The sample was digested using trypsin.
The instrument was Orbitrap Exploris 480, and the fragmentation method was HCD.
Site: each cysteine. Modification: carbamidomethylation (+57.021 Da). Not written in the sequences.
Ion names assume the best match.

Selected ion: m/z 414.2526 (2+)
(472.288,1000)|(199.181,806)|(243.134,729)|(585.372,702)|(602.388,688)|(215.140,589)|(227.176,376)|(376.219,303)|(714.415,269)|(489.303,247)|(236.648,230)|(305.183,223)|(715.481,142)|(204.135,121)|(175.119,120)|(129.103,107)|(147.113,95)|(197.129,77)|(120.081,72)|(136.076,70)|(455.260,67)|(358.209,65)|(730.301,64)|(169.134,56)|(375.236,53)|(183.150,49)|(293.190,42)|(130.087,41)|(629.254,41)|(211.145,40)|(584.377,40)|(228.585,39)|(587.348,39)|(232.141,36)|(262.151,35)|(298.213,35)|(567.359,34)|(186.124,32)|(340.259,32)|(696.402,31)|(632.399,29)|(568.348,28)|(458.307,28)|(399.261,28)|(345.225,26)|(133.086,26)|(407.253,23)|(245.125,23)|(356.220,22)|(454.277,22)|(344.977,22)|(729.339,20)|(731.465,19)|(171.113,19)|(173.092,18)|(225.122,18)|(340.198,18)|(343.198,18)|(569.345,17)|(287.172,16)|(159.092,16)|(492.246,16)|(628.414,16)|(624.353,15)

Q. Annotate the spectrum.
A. 175.119 -> y1 +R; 262.151 -> y2 +S; 375.236 -> y3 +L; 472.288 -> y4 +P; 236.648 -> y4^2; 585.372 -> y5 +L; 293.190 -> y5^2; 714.415 -> y6 +E; 243.134 -> b2 +LE; 356.220 -> b3 +L; 245.125 -> y2-NH3; 358.209 -> y3-NH3; 454.277 -> y4-H2O; 455.260 -> y4-NH3; 567.359 -> y5-H2O; 568.348 -> y5-NH3; 696.402 -> y6-H2O; 225.122 -> b2-H2O; 215.140 -> a2; 183.150 -> internal LP-CO; 211.145 -> internal LP

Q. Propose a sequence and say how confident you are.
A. LELPLSR
ID confidence: very high
Not ruled out: none found
Further peaks fit a co-eluting peptide: LLLIATGK/2 at m/z 414.78, with 147.113 -> y1; 204.135 -> y2; 227.176 -> b2; 305.183 -> y3; 340.259 -> b3; 376.219 -> y4; 489.303 -> y5; 602.388 -> y6